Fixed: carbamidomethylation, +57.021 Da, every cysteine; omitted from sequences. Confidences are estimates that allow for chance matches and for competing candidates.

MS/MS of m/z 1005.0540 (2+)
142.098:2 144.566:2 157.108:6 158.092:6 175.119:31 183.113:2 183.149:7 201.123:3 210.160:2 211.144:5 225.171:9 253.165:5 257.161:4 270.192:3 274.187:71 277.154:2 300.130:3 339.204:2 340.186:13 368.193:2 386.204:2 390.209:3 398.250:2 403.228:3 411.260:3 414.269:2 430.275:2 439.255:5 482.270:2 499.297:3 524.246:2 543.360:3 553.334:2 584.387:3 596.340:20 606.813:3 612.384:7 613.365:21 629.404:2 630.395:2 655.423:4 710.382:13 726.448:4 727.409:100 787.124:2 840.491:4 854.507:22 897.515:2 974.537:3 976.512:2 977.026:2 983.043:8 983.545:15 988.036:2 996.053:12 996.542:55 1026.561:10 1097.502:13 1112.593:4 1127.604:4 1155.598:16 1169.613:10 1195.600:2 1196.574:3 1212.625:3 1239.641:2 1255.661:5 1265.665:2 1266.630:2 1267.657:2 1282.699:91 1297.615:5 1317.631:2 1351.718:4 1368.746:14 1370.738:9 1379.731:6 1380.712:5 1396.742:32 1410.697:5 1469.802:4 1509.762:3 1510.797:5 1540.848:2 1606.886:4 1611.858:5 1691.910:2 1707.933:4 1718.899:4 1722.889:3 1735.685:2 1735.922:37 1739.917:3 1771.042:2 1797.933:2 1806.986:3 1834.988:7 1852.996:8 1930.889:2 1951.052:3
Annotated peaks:
- 157.108: y1-H2O
- 158.092: y1-NH3
- 175.119: y1
- 183.149: internal IP-CO
- 211.144: internal IP
- 253.165: b2-NH3
- 257.161: y2-NH3
- 270.192: b2
- 274.187: y2
- 339.204: internal GAIP
- 340.186: internal PLE
- 386.204: y3-NH3
- 398.250: b3
- 403.228: y3
- 439.255: internal PLEV
- 482.270: b4-NH3
- 499.297: b4
- 584.387: a5
- 596.340: y5-NH3
- 606.813: b11^2+
- 612.384: b5
- 613.365: y5
- 710.382: b6-NH3
- 726.448: y6
- 727.409: b6
- 840.491: b7
- 854.507: y8
- 897.515: b8
- 983.545: y9
- 996.053: prec-H2O^2+
- 996.542: prec-NH3^2+
- 1026.561: b9
- 1112.593: y10
- 1127.604: a10
- 1155.598: b10
- 1169.613: y11
- 1195.600: b11-NH3
- 1212.625: b11
- 1266.630: b12-NH3
- 1282.699: y12
- 1368.746: a13
- 1396.742: b13
- 1510.797: y14
- 1606.886: b15
- 1611.858: y15
- 1707.933: a16
- 1718.899: b16-NH3
- 1722.889: y16-NH3
- 1735.922: b16
- 1739.917: y16
- 1806.986: a17
- 1834.988: b17
- 1852.996: y17
Hits:
1. RLQTLDLGEEGAIPLEVR (confidence 0.99)
Calculated mass: 2008.0953 Da; Mass error: -0.9 ppm; Explained intensity: 82%; Cleavages seen: 16 of 17; Protein: Methanethiol oxidase (selenbp1, A0A8C4DN00)

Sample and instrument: The material is from Dicentrarchus labrax. Experimental condition: material: liver; time: 85 days of feeding. Enzyme used for proteolysis: trypsin. MS instrument: Q Exactive.